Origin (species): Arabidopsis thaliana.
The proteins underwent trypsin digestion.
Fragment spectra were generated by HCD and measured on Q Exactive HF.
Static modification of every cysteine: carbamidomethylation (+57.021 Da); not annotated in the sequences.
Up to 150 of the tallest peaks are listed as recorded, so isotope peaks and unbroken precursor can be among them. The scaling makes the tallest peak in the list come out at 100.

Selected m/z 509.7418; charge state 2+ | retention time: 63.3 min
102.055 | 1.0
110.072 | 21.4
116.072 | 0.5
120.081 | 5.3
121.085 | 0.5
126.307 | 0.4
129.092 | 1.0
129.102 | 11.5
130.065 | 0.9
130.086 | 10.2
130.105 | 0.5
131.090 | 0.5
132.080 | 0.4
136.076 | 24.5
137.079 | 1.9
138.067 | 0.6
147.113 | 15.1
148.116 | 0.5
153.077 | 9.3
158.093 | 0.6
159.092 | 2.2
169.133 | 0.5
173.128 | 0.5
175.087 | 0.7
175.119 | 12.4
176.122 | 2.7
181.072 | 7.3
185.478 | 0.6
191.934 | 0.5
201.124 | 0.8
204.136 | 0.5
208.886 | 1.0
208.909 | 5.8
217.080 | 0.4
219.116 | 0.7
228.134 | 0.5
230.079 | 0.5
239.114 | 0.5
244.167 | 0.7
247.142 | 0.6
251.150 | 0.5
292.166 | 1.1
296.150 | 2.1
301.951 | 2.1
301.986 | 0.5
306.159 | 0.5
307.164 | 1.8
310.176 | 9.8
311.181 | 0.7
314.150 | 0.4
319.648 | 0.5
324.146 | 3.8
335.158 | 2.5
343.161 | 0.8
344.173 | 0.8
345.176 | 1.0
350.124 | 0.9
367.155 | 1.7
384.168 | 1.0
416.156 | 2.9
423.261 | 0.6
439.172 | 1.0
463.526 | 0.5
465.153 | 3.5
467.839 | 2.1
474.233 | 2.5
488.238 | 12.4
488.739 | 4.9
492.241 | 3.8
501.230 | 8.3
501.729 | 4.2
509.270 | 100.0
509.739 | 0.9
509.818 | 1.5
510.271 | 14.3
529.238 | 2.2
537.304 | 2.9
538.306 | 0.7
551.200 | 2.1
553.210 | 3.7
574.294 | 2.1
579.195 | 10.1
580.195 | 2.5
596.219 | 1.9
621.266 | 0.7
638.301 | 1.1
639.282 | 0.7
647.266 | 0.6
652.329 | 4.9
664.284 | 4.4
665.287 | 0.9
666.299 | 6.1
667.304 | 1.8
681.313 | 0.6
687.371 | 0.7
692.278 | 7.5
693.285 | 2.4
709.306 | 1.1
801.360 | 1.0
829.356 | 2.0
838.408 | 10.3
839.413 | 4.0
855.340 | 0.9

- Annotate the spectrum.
  y1+: 147.11
y2+: 310.18
y3+: 423.26
y4+: 537.30
y5+: 652.33
y6+: 838.41
b1+: 181.07
b2+: 367.16
b4+: 596.22
b5+: 709.31
y1-H2O+: 129.10
y1-NH3+: 130.09
y2-H2O+: 292.17
b4-NH3+: 579.20
b5-NH3+: 692.28
b6-NH3+: 855.34
a1+: 153.08
a5+: 681.31
precursor-NH3++: 501.23
precursor++: 509.74
internal-NL: 228.13
internal-DN: 230.08
internal-DNL: 343.16
internal-WDN: 416.16
internal-WDNL: 529.24
imm H: 110.07
imm Y: 136.08
imm W: 159.09
y1-H2O+ 13C: 130.11
y1-NH3+ 13C: 131.09
imm Y 13C: 137.08
y1+ 13C: 148.12
y2+ 13C: 311.18
precursor-NH3++ 13C: 501.73
y4+ 13C: 538.31
b4-NH3+ 13C: 580.20
b5-NH3+ 13C: 693.29
y6+ 13C: 839.41

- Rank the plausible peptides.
  (+43.01)-HWDNLYK, probability 90%

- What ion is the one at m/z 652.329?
  Peak at m/z 652.329, assigned y5+: the last 5 residues (DNLYK), charge 1+.